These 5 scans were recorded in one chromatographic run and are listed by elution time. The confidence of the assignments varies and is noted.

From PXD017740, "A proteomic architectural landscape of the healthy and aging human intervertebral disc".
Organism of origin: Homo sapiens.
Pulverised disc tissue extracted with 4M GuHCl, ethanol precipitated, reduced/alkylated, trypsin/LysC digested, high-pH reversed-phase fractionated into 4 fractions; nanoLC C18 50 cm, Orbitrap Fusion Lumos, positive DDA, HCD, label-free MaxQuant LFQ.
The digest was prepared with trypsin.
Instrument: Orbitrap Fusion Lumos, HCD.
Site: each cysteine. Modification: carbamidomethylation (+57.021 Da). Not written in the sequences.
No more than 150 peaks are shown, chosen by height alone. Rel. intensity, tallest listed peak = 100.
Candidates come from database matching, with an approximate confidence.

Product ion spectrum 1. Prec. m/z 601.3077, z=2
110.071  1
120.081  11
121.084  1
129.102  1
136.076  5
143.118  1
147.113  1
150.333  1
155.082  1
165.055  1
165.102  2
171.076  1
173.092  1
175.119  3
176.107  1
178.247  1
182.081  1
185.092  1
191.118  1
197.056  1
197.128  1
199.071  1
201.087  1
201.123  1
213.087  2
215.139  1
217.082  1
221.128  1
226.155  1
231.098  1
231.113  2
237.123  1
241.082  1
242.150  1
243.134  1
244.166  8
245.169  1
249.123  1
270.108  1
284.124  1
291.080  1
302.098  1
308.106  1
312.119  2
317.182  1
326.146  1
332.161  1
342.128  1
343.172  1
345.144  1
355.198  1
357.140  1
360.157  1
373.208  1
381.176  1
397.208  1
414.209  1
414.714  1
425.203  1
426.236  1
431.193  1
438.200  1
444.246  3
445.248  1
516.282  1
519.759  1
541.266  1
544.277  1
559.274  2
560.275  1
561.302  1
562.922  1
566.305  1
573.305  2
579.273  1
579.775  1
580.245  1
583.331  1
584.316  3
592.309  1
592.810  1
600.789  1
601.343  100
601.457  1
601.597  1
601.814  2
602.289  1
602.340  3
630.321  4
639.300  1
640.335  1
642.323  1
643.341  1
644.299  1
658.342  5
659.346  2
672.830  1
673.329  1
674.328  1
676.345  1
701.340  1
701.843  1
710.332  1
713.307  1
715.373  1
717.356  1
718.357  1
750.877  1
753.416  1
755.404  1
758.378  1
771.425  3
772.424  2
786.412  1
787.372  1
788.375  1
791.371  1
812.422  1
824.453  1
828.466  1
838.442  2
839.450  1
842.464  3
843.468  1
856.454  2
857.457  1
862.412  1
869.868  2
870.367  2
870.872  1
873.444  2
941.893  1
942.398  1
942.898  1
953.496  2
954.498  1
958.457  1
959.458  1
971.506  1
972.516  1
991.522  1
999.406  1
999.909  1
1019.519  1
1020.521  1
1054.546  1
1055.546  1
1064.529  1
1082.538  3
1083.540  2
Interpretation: FT[Dehydrated]EAIVDAEPK
Match confidence: 0.45
Could also be: FTE[Dehydrated]AIVDAEPK - 0.45
Protein match: Target of Nesh-SH3 (ABI3BP, Q7Z7G0) | Residues: 81-91
Matched peaks, taking the likeliest candidate:
imm. F	120.081
imm. F isotope	121.084
y1-H2O	129.102
y1	147.113
y2-H2O	226.155
b2	231.113
y2	244.166
y2 isotope	245.169
internal-T[Dehydrated]EA	284.124
a3	332.161
y3-H2O	355.198
b3	360.157
y3	373.208
internal-T[Dehydrated]EAI	397.208
y4-H2O	426.236
b4	431.193
y4	444.246
y4 isotope	445.248
a5	516.282
y5-H2O	541.266
b5	544.277
y5	559.274
y5 isotope	560.275
precursor-H2O++	592.309
precursor-H2O++ isotope	592.810
y6-H2O	640.335
b6	643.341
y6	658.342
y6 isotope	659.346
y7-H2O	753.416
b7	758.378
y7	771.425
y7 isotope	772.424
y8-H2O	824.453
y8	842.464
y8 isotope	843.468
y9-H2O	953.496
y9-H2O isotope	954.498
b9	958.457
b9 isotope	959.458
y9	971.506
y9 isotope	972.516
y10	1054.546
y10 isotope	1055.546

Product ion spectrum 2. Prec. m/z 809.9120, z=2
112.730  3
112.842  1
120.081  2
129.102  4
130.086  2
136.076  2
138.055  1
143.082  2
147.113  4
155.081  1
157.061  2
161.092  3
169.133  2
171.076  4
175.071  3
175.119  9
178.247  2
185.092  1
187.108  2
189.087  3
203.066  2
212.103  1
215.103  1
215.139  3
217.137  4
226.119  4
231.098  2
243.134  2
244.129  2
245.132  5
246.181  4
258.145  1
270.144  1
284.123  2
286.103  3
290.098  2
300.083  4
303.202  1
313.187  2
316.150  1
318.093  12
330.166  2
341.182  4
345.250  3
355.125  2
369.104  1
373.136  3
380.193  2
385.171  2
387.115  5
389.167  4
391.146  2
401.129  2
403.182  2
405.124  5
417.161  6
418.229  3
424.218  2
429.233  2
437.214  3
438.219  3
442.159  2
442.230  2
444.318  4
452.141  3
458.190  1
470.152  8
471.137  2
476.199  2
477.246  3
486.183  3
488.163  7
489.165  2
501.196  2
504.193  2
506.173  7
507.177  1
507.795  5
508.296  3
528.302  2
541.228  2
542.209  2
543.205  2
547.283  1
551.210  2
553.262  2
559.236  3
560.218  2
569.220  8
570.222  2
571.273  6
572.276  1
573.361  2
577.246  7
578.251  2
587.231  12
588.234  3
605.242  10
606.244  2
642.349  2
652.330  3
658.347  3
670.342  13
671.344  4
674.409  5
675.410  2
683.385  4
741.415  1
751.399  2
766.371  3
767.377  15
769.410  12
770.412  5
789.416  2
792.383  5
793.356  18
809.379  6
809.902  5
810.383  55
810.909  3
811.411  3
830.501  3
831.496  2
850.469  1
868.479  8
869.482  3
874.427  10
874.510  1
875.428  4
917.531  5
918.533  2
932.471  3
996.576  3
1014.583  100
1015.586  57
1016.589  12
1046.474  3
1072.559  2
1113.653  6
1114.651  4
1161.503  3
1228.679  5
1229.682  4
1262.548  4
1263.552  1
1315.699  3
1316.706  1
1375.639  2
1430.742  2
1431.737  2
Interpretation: TSDSDVPSGVTEVVVK
Match confidence: 0.99
PTMs: none | Calculated mass: 1617.8097 Da | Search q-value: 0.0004 | Protein match: Clusterin (CLU, P10909) | Residues: 393-408
Matched peaks:
y1-H2O	129.102
y1-NH3	130.086
y1	147.113
a2	161.092
b2-H2O	171.076
internal-SD-CO	175.071
internal-PS	185.092
internal-DV-CO	187.108
b2	189.087
internal-SD	203.066
internal-DV	215.103
internal-SGV-H2O	226.119
internal-TE	231.098
internal-SGV	244.129
y2	246.181
internal-GVT	258.145
b3-H2O	286.103
internal-SDS	290.098
internal-DSD-H2O	300.083
internal-DSD	318.093
internal-VTE	330.166
internal-VPSG	341.182
y3	345.250
b4-H2O	373.136
b4	391.146
internal-SDSD	405.124
internal-DSDV	417.161
internal-VTEV	429.233
internal-PSGVT	442.230
y4	444.318
b5-H2O	488.163
b5-H2O isotope	489.165
b5	506.173
b5 isotope	507.177
y10++	507.795
y10++ isotope	508.296
internal-PSGVTE	571.273
internal-PSGVTE isotope	572.276
y5	573.361
a6	577.246
a6 isotope	578.251
b6-H2O	587.231
b6-H2O isotope	588.234
b6	605.242
b6 isotope	606.244
y6	674.409
y6 isotope	675.410
y8	830.501
y9	917.531
y9 isotope	918.533
y10-H2O	996.576
y10	1014.583
y10 isotope	1015.586
y10 2nd isotope	1016.589
b11	1046.474
y11	1113.653
y11 isotope	1114.651
y12	1228.679
y12 isotope	1229.682
y13	1315.699
y13 isotope	1316.706
y14	1430.742
y14 isotope	1431.737

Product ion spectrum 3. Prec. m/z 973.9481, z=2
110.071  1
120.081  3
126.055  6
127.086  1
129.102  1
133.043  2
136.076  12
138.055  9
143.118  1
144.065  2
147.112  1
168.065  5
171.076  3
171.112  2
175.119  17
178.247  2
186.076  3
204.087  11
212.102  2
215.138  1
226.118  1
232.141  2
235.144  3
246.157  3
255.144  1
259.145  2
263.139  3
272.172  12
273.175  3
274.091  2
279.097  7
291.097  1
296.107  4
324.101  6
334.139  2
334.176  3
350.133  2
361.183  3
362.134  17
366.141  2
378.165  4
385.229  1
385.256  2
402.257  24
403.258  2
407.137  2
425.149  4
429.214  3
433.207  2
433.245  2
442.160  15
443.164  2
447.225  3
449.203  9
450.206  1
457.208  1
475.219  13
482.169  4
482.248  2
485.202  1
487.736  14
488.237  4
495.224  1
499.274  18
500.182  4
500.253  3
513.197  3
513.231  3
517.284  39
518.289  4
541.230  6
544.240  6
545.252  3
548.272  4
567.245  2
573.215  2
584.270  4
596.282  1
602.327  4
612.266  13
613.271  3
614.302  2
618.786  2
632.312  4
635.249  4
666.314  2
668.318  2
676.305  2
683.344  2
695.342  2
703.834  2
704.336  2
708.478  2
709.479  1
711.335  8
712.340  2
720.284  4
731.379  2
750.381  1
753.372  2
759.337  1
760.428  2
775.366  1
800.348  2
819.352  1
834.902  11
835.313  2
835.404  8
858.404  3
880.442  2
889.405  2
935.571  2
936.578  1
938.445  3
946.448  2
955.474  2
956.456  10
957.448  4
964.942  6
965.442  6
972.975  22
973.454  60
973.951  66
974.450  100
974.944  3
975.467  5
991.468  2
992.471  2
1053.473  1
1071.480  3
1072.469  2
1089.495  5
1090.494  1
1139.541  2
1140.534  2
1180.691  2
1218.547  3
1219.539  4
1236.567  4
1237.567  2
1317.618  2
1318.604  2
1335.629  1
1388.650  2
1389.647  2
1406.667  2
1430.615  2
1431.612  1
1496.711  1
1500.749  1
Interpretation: YDYVAVFN[Deamidated]GGEVN[Deamidated]DARR
Match confidence: 0.98
PTMs: deamidation on N8 and deamidation on N13 | Calculated mass: 1945.8806 Da | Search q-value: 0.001 | Protein match: Procollagen C-endopeptidase enhancer 2 (PCOLCE2, Q9UKZ9) | Residues: 210-226
Matched peaks:
imm. F	120.081
imm. Y	136.076
internal-VA-CO	143.118
internal-VA	171.112
y1	175.119
internal-YV-CO	235.144
internal-YV	263.139
b2	279.097
internal-YVA	334.176
internal-DYV	378.165
y3-NH3	385.229
y3	402.257
y3 isotope	403.258
internal-AVFN[Deamidated]	433.207
internal-YVAV	433.245
b3	442.160
b3 isotope	443.164
internal-DYVA	449.203
internal-DYVA isotope	450.206
y9++	487.736
y9++ isotope	488.237
y4-H2O	499.274
y4-NH3	500.253
a4	513.231
y4	517.284
y4 isotope	518.289
b4	541.230
y10++	545.252
a5	584.270
b5	612.266
b5 isotope	613.271
y5-H2O	614.302
y11++	618.786
y5	632.312
y12++	668.318
a6	683.344
y13++	703.834
y13++ isotope	704.336
b6	711.335
b6 isotope	712.340
y6	731.379
y14++	753.372
y15++	834.902
y15++ isotope	835.404
b7	858.404
y9-H2O	956.456
precursor-H2O++	964.942
precursor-H2O++ isotope	965.442
precursor++	973.951
precursor++ isotope	974.450
precursor++ 2nd isotope	974.944
y10-H2O	1071.480
y10-NH3	1072.469
y10	1089.495
y10 isotope	1090.494
y11-H2O	1218.547
y11-NH3	1219.539
y11	1236.567
y11 isotope	1237.567
y12-H2O	1317.618
y12-NH3	1318.604
y12	1335.629
y13-H2O	1388.650
y13-NH3	1389.647
y13	1406.667
b13	1430.615
b13 isotope	1431.612

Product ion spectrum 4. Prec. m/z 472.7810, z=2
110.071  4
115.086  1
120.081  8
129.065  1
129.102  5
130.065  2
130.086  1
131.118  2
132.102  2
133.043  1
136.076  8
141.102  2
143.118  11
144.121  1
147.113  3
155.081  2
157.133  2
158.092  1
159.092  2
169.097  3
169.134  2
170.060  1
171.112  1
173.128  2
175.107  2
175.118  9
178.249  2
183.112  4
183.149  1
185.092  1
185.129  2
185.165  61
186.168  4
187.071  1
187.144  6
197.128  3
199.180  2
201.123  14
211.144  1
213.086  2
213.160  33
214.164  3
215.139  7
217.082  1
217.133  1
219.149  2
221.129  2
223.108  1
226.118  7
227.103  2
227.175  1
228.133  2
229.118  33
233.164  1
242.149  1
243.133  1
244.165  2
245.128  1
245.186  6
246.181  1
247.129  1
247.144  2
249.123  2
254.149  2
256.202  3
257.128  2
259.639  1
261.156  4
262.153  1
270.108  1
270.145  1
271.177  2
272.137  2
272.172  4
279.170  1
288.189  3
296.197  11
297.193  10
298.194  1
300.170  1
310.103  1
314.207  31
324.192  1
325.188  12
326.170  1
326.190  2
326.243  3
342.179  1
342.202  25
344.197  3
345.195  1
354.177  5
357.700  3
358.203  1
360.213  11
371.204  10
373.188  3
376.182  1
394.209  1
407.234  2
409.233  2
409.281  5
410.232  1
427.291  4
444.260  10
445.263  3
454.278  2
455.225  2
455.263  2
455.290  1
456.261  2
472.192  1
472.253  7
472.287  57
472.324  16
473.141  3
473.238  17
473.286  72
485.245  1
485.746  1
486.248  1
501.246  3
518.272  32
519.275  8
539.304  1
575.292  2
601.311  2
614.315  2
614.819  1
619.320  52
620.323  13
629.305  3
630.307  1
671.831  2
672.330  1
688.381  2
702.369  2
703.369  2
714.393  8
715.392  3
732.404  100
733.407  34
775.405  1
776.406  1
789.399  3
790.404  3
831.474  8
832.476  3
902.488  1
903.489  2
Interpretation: LVLTFVD[Dehydrated]R
Match confidence: 0.90
PTMs: dehydration on D7 | Calculated mass: 943.5491 Da | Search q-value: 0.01 | Protein match: Cartilage intermediate layer protein 1 (CILP, O75339) | Residues: 537-544
Matched peaks:
imm. F	120.081
y1-NH3	158.092
y1	175.118
a2	185.165
a2 isotope	186.168
internal-LT-CO	187.144
internal-LT-H2O	197.128
b2	213.160
b2 isotope	214.164
internal-LT	215.139
internal-FV-CO	219.149
internal-TF-CO	221.129
internal-FV	247.144
internal-TF	249.123
y4++	259.639
y2	272.137
internal-VLT-H2O	296.197
internal-VLT	314.207
b3	326.243
y3-NH3	354.177
y6-H2O++	357.700
y6-H2O++ isotope	358.203
y3	371.204
y7-H2O++	407.234
b4-H2O	409.281
b4	427.291
y4-NH3	501.246
y4	518.272
y4 isotope	519.275
y5-H2O	601.311
y5	619.320
y5 isotope	620.323
y6-H2O	714.393
y6-H2O isotope	715.392
y6	732.404
y6 isotope	733.407
y7	831.474
y7 isotope	832.476

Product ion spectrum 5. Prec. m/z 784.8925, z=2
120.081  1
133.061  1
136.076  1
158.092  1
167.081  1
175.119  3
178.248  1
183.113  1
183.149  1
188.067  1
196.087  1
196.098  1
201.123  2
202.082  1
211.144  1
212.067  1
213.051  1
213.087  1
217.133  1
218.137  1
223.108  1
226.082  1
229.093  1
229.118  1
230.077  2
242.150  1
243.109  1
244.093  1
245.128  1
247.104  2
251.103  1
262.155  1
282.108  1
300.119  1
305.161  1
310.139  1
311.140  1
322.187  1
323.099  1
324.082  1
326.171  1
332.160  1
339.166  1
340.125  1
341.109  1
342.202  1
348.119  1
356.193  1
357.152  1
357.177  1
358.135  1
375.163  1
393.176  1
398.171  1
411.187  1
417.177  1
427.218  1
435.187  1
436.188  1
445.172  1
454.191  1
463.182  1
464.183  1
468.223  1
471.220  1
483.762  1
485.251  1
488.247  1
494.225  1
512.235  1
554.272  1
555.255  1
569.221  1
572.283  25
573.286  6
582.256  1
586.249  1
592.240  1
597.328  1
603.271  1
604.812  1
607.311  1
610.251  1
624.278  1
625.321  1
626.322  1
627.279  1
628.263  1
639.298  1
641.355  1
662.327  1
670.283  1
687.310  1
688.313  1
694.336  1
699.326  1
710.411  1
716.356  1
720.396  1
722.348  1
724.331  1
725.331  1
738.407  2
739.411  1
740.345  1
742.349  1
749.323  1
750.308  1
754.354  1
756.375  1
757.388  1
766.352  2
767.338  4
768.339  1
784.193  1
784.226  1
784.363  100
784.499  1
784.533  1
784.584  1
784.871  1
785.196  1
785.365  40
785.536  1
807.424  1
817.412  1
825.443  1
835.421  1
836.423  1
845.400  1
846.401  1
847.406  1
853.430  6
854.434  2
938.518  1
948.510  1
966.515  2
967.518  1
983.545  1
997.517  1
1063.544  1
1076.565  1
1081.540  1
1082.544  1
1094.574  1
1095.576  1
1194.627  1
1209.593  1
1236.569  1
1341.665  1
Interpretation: DLPPDTTLLDLQNN
Match confidence: 0.99
PTMs: none | Calculated mass: 1567.7730 Da | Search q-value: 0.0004 | Protein match: Decorin (DCN, P07585) | Residues: 78-91
Matched peaks:
y1	133.061
a2	201.123
y2-H2O	229.093
b2	229.118
y2-NH3	230.077
y2	247.104
internal-PPD	310.139
internal-PPD isotope	311.140
b3	326.171
internal-LLD	342.202
internal-LQN	356.193
y3-H2O	357.152
internal-DLQ	357.177
y3-NH3	358.135
y3	375.163
internal-PPDT	411.187
y4-NH3	471.220
y4	488.247
internal-PPDTT	512.235
y5-NH3	586.249
y5	603.271
internal-PPDTTL	625.321
internal-PPDTTL isotope	626.322
b6	639.298
internal-PDTTLL	641.355
y6-NH3	699.326
y6	716.356
b7	740.345
b8-H2O	835.421
b8-H2O isotope	836.423
b8	853.430
b8 isotope	854.434
a9	938.518
b9-H2O	948.510
b9	966.515
b9 isotope	967.518
b10	1081.540
b10 isotope	1082.544
b11	1194.627